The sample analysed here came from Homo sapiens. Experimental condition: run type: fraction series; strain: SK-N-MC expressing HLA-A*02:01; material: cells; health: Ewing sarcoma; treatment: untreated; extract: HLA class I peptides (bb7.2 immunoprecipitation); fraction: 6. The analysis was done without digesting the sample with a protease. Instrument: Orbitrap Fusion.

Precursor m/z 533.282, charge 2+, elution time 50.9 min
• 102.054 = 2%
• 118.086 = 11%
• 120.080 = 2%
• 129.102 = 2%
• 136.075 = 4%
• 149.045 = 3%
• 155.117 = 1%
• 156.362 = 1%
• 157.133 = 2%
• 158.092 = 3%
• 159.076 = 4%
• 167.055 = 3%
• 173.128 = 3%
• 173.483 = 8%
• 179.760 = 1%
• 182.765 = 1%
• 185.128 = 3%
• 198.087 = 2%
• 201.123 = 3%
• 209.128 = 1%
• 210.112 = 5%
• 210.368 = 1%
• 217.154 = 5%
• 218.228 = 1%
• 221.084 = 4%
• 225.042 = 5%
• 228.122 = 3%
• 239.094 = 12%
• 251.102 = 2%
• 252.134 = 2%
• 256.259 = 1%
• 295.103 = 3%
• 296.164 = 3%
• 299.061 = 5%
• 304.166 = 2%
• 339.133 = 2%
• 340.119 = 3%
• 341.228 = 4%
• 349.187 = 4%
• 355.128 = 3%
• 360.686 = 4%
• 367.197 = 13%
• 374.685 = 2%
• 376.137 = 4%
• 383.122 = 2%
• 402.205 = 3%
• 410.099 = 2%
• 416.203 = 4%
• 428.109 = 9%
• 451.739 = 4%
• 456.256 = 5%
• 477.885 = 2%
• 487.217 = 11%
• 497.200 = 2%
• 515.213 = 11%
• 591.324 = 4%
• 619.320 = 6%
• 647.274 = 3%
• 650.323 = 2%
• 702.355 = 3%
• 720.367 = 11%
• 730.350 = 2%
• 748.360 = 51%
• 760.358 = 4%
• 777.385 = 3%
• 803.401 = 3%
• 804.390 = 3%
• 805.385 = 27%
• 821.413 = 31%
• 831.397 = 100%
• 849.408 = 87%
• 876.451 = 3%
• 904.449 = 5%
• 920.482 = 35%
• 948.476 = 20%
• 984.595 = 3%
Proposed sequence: ALRDYETVV (confident)
Theoretical neutral mass: 1064.5502 Da | Intensity explained: 65% | Organism: Homo sapiens | Measured neutral mass: 1064.549 Da | Order not shown by the fragments: A1-L2
Marked peaks:
- 102.054: E immonium
- 118.086: y1
- 136.075: Y immonium
- 157.133: a2
- 173.128: int(TV-CO)
- 185.128: b2
- 201.123: int(TV)
- 217.154: y2
- 341.228: b3
- 374.685: b6^2
- 416.203: b7-H2O^2
- 456.256: b4
- 591.324: a5
- 619.320: b5
- 720.367: a6
- 730.350: b6-H2O
- 748.360: b6
- 821.413: a7
- 831.397: b7-H2O
- 849.408: b7
- 920.482: a8
- 948.476: b8